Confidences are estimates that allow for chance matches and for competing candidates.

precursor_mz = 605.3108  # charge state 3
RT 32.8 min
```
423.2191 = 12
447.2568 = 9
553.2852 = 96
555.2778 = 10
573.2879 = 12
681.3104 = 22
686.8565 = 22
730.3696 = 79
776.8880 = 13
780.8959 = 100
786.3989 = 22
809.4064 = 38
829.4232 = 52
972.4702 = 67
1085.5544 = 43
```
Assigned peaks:
* 681.3104 = y5+
* 809.4064 = y6+ +K
* 972.4702 = y7+ +Y
* 1085.5544 = y8+ +L
* 686.8565 = y11++ +SSL
* 730.3696 = y12++ +S
* 780.8959 = y13++ +T
* 829.4232 = y14++ +P
* 553.2852 = y14+++
* 573.2879 = internal-PTSSSL
Candidates, best first:
1. GVPTSSSLLYKEEFEK (prob. 90%)
Elemental formula: C82H128N18O28; Share of listed intensity explained: 89%; Bond coverage: 8 of 15; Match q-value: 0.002; Neutral mass: 1812.911 Da; Cleavage: one end was not made by the enzyme; Order taken from the database: G1-V2, S6-L8, E12-K16

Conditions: Species sampled: Arabidopsis thaliana. Sample details: strain: Col-0; time: 2.5 weeks growth; medium: soil, 16 hour photoperiod. Proteins were proteolysed with trypsin. Acquired on Q Exactive.